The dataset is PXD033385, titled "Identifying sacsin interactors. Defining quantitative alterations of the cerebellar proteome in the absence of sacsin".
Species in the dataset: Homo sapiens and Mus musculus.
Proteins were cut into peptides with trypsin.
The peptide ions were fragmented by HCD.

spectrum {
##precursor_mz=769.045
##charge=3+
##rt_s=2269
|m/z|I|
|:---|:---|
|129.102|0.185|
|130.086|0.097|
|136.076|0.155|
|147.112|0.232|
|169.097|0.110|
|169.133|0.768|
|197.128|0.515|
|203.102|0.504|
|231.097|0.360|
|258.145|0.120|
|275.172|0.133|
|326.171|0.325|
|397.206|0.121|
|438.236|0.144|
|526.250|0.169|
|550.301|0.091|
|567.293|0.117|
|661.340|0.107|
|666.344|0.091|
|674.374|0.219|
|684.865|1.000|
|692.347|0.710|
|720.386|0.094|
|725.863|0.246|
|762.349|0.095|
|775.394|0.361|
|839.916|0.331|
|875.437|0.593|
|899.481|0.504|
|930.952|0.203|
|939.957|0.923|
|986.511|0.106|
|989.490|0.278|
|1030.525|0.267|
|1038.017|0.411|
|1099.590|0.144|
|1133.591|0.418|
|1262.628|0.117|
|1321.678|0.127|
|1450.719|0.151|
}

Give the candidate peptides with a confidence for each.
TEPVEAEVESTPHPQPLSTEK
Conf.: very strong, 99%
Other candidates: none close

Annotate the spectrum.
y1 (147.112) | y6 (674.374) | y8 (899.481) | y10 (1133.591) | y12 (1321.678) | y12²⁺ (661.340) | y13 (1450.719) | y13²⁺ (725.863) | y14²⁺ (775.394) | y15²⁺ (839.916) | y16²⁺ (875.437) | y17²⁺ (939.957) | y18²⁺ (989.490) | y19²⁺ (1038.017) | y19³⁺ (692.347) | b2 (231.097) | y1-H2O (129.102) | y1-NH3 (130.086) | y2-H2O (258.145) | y17-H2O²⁺ (930.952) | a2 (203.102) | int. PV-CO (169.133) | int. PV (197.128) | int. EPV (326.171) | int. PVEA (397.206) | int. PVEAE (526.250)